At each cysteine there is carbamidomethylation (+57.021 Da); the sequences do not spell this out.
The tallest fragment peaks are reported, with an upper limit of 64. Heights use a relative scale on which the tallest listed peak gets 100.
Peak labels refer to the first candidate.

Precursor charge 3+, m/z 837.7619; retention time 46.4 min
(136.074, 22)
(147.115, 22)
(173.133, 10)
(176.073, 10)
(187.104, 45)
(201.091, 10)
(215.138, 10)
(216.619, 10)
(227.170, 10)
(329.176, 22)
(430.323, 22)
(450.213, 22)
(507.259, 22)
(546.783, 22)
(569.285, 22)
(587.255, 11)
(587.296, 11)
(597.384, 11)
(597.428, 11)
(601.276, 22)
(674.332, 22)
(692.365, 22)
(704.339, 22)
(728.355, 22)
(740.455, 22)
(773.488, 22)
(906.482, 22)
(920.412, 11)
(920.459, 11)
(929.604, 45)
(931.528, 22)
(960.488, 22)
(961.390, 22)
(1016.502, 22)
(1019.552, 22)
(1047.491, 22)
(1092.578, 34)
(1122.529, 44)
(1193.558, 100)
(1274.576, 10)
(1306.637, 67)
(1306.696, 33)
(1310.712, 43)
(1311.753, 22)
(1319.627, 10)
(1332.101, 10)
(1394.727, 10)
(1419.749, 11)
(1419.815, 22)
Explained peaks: y1 +K 147.115 | y4 +SSE 450.213 | y8 920.459 | y10 +DS 1122.529 | y11 +A 1193.558 | y12 +L 1306.637 | y13 +I 1419.749 | y19++ 1019.552 | b6 587.296 | b7 +S 674.332 | b11 1092.578 | b6-H2O 569.285 | Y immonium 136.074
Sequence: SVESALSYAALILADSDIEISSEK
ID confidence: 90%
Share of listed intensity explained: 37%; Backbone bonds with an ion: 10 of 23; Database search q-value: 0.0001; Order not fixed by the main ion series: S1-A5, Y8-L11, D15-S16, D17-I20, S21-E23

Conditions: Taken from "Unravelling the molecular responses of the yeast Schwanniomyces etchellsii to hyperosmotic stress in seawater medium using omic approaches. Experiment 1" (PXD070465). Sample details: organism: Schwanniomyces etchellsii; strain: CECT 11406; material: yeast cells. The digesting enzyme was trypsin. Mass spectrometer used: TripleTOF 6600+.